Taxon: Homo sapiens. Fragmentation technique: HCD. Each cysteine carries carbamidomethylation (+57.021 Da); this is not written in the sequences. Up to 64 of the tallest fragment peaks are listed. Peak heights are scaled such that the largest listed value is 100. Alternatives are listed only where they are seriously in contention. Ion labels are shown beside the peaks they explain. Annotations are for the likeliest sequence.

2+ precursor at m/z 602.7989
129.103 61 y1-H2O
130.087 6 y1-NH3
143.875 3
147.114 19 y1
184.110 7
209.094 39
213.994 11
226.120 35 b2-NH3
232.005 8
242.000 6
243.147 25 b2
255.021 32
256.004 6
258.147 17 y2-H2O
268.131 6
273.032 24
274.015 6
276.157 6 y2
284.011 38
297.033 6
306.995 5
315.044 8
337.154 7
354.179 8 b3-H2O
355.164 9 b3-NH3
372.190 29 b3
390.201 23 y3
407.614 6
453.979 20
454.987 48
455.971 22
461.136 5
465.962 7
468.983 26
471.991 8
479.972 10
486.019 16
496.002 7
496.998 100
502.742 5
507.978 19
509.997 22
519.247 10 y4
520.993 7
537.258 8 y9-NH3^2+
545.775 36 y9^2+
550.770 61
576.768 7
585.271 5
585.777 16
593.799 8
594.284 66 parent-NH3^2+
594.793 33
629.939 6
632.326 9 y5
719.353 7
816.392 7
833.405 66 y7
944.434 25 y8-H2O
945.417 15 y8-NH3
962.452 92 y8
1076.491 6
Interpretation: NKENSLENEK
Confidence in the match: 0.99
Lower-ranked matches: nothing close
Mods: none; Formula: C48H81N15O21; Error: +8.4 ppm; Intensity explained: 45%; Cleavages seen: 8 of 9; Source protein: Glomulin (GLMN, Q92990); Residues the ladder does not order: N4-S5